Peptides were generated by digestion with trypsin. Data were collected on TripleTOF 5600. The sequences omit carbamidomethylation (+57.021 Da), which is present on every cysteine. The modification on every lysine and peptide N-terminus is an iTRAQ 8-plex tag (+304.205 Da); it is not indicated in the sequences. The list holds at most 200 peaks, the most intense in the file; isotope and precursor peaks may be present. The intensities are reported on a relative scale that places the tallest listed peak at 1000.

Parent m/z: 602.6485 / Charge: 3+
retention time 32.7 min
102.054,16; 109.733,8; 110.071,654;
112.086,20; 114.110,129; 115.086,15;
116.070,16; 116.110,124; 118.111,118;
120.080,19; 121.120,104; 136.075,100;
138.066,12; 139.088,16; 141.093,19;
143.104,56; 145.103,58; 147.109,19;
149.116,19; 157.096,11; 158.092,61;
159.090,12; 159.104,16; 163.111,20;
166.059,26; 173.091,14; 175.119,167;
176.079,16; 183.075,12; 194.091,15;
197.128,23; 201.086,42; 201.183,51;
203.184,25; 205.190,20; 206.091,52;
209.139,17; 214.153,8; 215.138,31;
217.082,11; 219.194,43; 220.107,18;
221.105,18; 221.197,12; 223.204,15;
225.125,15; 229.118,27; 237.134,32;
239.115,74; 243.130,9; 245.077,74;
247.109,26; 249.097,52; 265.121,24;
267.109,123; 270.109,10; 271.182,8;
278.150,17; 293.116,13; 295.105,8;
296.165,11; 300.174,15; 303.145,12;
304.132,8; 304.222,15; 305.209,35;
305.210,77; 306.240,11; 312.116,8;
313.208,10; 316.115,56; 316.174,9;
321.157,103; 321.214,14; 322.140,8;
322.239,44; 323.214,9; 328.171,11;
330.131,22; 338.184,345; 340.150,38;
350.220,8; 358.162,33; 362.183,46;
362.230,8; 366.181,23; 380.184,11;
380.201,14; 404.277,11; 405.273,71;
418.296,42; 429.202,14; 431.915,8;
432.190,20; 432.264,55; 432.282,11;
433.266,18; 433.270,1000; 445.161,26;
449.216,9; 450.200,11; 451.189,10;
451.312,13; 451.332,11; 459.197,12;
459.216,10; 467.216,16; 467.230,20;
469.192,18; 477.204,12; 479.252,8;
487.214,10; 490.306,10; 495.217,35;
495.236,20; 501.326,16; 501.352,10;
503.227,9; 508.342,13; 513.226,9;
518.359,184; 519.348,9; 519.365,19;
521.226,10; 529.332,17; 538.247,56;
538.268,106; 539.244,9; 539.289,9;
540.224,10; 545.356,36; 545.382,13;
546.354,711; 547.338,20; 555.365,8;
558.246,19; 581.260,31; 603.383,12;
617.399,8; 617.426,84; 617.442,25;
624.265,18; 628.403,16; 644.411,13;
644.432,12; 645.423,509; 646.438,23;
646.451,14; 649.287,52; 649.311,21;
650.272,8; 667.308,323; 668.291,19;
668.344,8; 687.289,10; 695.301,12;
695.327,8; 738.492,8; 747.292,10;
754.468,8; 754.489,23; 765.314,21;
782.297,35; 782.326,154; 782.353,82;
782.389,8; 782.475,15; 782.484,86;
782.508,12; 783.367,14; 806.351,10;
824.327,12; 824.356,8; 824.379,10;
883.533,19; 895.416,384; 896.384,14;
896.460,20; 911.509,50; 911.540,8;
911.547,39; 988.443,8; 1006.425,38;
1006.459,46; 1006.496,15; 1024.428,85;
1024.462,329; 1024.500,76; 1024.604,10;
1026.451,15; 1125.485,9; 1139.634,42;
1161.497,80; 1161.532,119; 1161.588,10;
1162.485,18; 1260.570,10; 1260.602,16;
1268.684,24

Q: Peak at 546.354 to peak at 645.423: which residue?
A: That is a gap of 99.069, so it matches valine (V) (residue mass 99.068).

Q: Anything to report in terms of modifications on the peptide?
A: None to report.

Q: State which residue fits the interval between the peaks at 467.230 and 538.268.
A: A difference of 71.038 is observed; it matches alanine (A), residue mass 71.037.

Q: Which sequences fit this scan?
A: {"QLVHELDEAEYR": "99%"}

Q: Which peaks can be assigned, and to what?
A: 102.054 (E immonium) | 110.071 (H immonium) | 112.086 (R-NH3 immonium) | 114.110 (tag reporter) | 116.110 (tag reporter) | 118.111 (tag reporter) | 121.120 (tag reporter) | 136.075 (Y immonium) | 158.092 (y1-NH3+) | 173.091 (int. EA-CO) | 175.119 (y1+) | 183.075 (int. EA-H2O) | 201.086 (int. EA) | 209.139 (int. VH-CO) | 217.082 (int. DE-CO) | 229.118 (int. LD) | 237.134 (int. VH) | 239.115 (int. HE-CO) | 245.077 (int. DE) | 249.097 (int. HE-H2O) | 267.109 (int. HE) | 293.116 (int. EY) | 316.115 (int. DEA) | 321.157 (y2-NH3+) | 330.131 (int. EAE) | 338.184 (y2+) | 340.150 (int. ELD-H2O) | 350.220 (int. LVH) | 358.162 (int. ELD) | 366.181 (int. VHE) | 405.273 (a1+) | 433.270 (b1+) | 445.161 (int. DEAE) | 449.216 (y3-H2O+) | 450.200 (y3-NH3+) | 467.230 (y3+) | 495.217 (int. HELD) | 518.359 (a2+) | 519.365 (a2+ 13C) | 521.226 (y4-NH3+) | 529.332 (b2-NH3+) | 538.268 (y4+) | 546.354 (b2+) | 581.260 (y9++) | 617.426 (a3+) | 628.403 (b3-NH3+) | 645.423 (b3+) | 649.287 (y5-H2O+) | 650.272 (y5-NH3+) | 667.308 (y5+) | 754.489 (a4+) | 765.314 (y6-NH3+) | 782.326 (y6+) | 782.484 (b4+) | 883.533 (a5+) | 895.416 (y7+) | 911.509 (b5+) | 1006.459 (y8-H2O+) | 1024.462 (y8+) | 1024.604 (b6+) | 1139.634 (b7+) | 1161.532 (y9+) | 1260.602 (y10+) | 1268.684 (b8+)

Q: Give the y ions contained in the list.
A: y1, y2, y3, y4, y5, y6, y7, y8, y9 and y10.

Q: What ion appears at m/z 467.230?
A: The peak at m/z 467.230 is assigned to y3+, which represents the last 3 residues (EYR), charge 1+.

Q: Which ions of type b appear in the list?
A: b1, b2, b3, b4, b5, b6, b7 and b8.

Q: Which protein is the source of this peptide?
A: Proteasome activator complex subunit 1 (PSME1, A0ABI7ZZE2), residues 199 to 210.